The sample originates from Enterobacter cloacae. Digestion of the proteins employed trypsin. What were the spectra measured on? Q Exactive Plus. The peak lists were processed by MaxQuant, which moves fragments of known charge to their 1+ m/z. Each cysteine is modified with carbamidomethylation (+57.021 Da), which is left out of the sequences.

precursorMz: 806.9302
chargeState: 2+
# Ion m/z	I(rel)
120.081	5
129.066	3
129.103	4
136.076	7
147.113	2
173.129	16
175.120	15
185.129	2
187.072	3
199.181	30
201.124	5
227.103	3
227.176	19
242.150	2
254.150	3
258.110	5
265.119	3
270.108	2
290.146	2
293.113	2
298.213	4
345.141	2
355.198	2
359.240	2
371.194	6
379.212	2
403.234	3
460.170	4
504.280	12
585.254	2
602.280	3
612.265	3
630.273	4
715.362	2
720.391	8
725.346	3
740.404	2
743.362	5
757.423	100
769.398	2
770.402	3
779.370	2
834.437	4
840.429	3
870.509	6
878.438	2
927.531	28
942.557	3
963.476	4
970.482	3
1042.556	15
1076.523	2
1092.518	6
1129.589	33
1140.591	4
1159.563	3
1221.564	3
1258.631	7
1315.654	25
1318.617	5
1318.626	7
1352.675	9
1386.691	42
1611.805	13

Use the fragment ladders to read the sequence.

The precursor ion at m/z 806.9302 carries charge 2+, so its neutral mass is 1611.846 Da.

y series, reading in from the C-terminus, initial value water plus a proton (19.018):
y1 175.120: +156.102 = R
y2 290.146: +115.026 = D
y3 403.234: +113.088 = L/I
y4 504.280: +101.046 = T
y ion 757.423: +253.143 = a gap, perhaps P + R
y ion 870.509: +113.086 = L/I
y ion 927.531: +57.022 = G
y ion 1042.556: +115.025 = D
y ion 1129.589: +87.033 = S
y ion 1258.631: +129.042 = E
y ion 1315.654: +57.023 = G
y ion 1386.691: +71.037 = A
Going from the last y ion to the whole peptide (MH+): 226.16 = tentatively L/I + L/I

Here is the b series, read from the N-terminus and starting from a proton (1.007):
b2 227.176: +226.169 = tentatively L/I + L/I
b3 298.213: +71.037 = A
b ion 743.362: +445.149 = a gap of unknown composition

These singly charged ions give only part of the sequence: [gap 226.169]AGESDGL[gap 253.143]TLDR. I and L are not distinguished.

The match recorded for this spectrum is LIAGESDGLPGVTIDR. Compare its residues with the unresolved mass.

The gap of 226.169 is LI, calculated 226.168.
The gap of 253.143 is PGV, calculated 253.143.
Whole peptide: calculated 1611.847 Da, measured 1611.846.

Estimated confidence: confident
Identified fragments:
129.066  internal-AG
173.129  internal-VT-CO
175.120  y_1
185.129  internal-IA
187.072  internal-GE
199.181  a_2
201.124  internal-VT
227.176  b_2
242.150  internal-IAG
254.150  internal-PGV
258.110  internal-AGE
290.146  y_2
298.213  b_3
345.141  internal-AGES
355.198  internal-PGVT
371.194  internal-IAGE
403.234  y_3
504.280  y_4
715.362  a_8
725.346  b_8-H2O
740.404  y_7-NH3
743.362  b_8
757.423  y_7
870.509  y_8
927.531  y_9
1042.556  y_10
1129.589  y_11
1258.631  y_12
1315.654  y_13
1386.691  y_14